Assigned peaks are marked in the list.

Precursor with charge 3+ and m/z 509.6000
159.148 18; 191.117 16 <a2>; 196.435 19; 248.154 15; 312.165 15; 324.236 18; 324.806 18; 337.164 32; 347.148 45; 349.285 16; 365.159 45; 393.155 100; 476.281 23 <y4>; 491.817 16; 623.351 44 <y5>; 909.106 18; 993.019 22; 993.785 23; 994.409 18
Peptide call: AFESVEQIFSTIR
Confidence in the match: 60%
Neutral mass: 1525.778 Da

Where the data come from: The specimen is from Caenorhabditis elegans. Sample details: material: whole worm lysate, RNA bait pulldown; time: gravid adult; medium: NGM plates with E. coli HB101. Cleaved with trypsin. Instrument = Q Exactive. Charge deconvolution was applied to those fragments whose charge was readable.